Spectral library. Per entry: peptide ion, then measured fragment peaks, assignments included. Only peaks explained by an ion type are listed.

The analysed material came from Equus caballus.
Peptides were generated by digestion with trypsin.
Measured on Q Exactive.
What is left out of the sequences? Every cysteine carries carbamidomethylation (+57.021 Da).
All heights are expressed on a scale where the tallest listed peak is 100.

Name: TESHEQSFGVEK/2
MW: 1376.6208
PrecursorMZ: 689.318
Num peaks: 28
130.087 90 y1-NH3+
147.113 89 y1+
157.098 21 internal GV
197.103 24 internal SH-CO
203.103 65 a2+
207.088 7 internal SH-H2O
225.098 59 internal SH
231.098 31 b2+
258.145 100 y2-H2O+
267.109 22 internal HE
276.156 51 y2+
336.130 16 internal ESH-H2O
354.142 24 internal ESH
427.194 16 a4+
432.245 27 y4+
437.180 8 b4-H2O+
455.188 27 b4+
482.200 13 internal SHEQ
584.231 32 b5+
666.346 18 y6+
712.288 16 b6+
777.379 15 y7-NH3+
781.314 12 b7-H2O+
794.404 16 y7+
799.324 12 b7+
905.431 12 y8-H2O+
923.448 37 y8+
1003.412 26 b9+
Reliability: confident

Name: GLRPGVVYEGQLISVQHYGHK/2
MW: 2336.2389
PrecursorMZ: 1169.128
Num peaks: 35
136.076 16 imm(Y)
143.118 8 a2+
167.093 15 internal GH-CO
195.088 68 internal GH
254.150 19 internal PGV
266.161 36 y2-H2O+
273.135 13 internal HY-CO
284.172 44 y2+
301.130 23 internal HY
323.183 24 y3-H2O+
327.214 76 b3+
341.193 61 y3+
358.151 41 internal HYG
486.247 19 y4-H2O+
495.210 14 internal HYGH
504.257 100 y4+
641.316 60 y5+
679.424 13 b7+
769.372 18 y6+
955.473 42 y8+
971.531 34 b9+
1068.557 14 y9+
1156.603 23 b11+
1241.697 21 a12+
1269.691 20 b12+
1354.780 33 a13+
1382.788 44 b13+
1540.875 37 a15+
1568.879 38 b15+
1668.946 35 a16+
1696.939 69 b16+
1805.998 20 a17+
1833.992 35 b17+
1997.054 17 b18+
2011.041 18 y18+
Reliability: confident